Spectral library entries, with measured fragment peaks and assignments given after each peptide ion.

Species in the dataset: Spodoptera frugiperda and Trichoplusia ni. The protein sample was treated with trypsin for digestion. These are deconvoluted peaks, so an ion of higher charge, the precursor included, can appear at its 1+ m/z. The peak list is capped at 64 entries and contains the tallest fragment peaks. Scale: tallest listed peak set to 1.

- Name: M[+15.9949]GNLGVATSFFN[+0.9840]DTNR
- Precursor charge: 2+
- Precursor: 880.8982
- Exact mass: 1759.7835
142.939 = 0.03
176.146 = 0.04
205.065 = 0.43 b2
255.109 = 0.10 b3-CH4SO
319.106 = 0.35 b3
368.195 = 0.05 b4-CH4SO
379.009 = 0.05
390.209 = 0.33 y3
424.213 = 0.05
456.660 = 0.05
496.579 = 0.05
505.236 = 0.75 y4
571.255 = 0.05 b6-NH3
620.263 = 0.18 y5
767.334 = 0.07 y6
1001.433 = 0.27 y8
1102.487 = 0.37 y9
1173.513 = 1.00 y10
1175.532 = 0.08
1272.605 = 0.10
1329.609 = 0.48 y12
1424.671 = 0.06 y13-H2O
1442.696 = 0.07 y13
Match confidence: 0.99

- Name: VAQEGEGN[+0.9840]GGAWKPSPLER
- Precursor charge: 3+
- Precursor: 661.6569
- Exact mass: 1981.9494
129.103 = 0.14
143.118 = 0.09 a2
159.091 = 0.04 immonium W
171.113 = 0.09 b2
175.119 = 0.07 y1
183.076 = 0.03
187.071 = 0.05 EG internal
198.088 = 0.08
200.103 = 0.13 AQ internal
230.113 = 0.03 QE-CO internal
241.082 = 0.04
244.093 = 0.01 GEG internal
258.107 = 0.05 QE internal
269.125 = 0.04
298.103 = 0.02
298.155 = 0.03
299.173 = 0.08 b3
315.182 = 0.06 WK internal
329.145 = 0.02 AQE internal
346.139 = 0.05
347.143 = 0.08
349.696 = 0.01 y6^2+
363.166 = 0.04
364.169 = 0.05
384.176 = 0.01
401.185 = 0.03
402.185 = 0.04
463.273 = 0.02
475.201 = 0.05
514.299 = 0.04 y4
516.218 = 0.03
543.222 = 0.03
544.222 = 0.26
562.234 = 0.05
598.953 = 0.07
599.621 = 0.03
601.329 = 0.03 y5
643.362 = 0.05
698.384 = 1.00 y6
769.380 = 0.04 y15-H2O^2+
778.526 = 0.01
779.891 = 0.02
826.477 = 0.20 y7
875.459 = 0.03
969.378 = 0.02
1012.563 = 0.07 y8
1013.545 = 0.05
1038.517 = 0.03
1083.606 = 0.01 y9
1140.617 = 0.06 y10
1197.638 = 0.41 y11
1312.671 = 0.15 y12
1369.692 = 0.42 y13
1370.673 = 0.03
1480.700 = 0.03
1498.728 = 0.07 y14
1555.750 = 0.60 y15
1666.783 = 0.18 y16-H2O
1684.797 = 0.47 y16
1777.837 = 0.02
1795.831 = 0.29 y17-NH3
1812.853 = 0.06 y17
1847.862 = 0.04
1883.875 = 0.12 y18
Match confidence: 0.99

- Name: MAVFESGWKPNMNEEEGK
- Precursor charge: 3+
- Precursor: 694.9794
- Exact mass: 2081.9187
120.081 = 0.22 immonium F
129.102 = 0.33 y1-H2O
130.068 = 0.04
136.076 = 0.04
145.714 = 0.04
147.112 = 0.05 y1
159.092 = 0.07 immonium W
175.090 = 0.40 a2
185.128 = 0.08
203.085 = 0.51 b2
204.135 = 0.19 y2
209.104 = 0.10
213.159 = 0.07
251.152 = 0.06
265.146 = 0.04
277.119 = 0.06 FE internal
302.154 = 0.23 b3
312.227 = 0.08
315.168 = 0.04 y3-H2O
333.174 = 0.05 y3
352.811 = 0.05
384.156 = 0.06
414.174 = 0.06
449.231 = 0.07
508.212 = 0.07
579.258 = 0.07 y10-H2O^2+
588.274 = 0.06 y10^2+
756.297 = 0.05
758.453 = 0.07
827.929 = 0.05
976.419 = 0.05
1047.441 = 1.00 y9
1175.526 = 0.15 y10
1250.626 = 0.05
1505.677 = 0.26 y13
1634.709 = 0.17 y14
1781.798 = 0.84 y15
1989.825 = 0.06
Match confidence: 0.99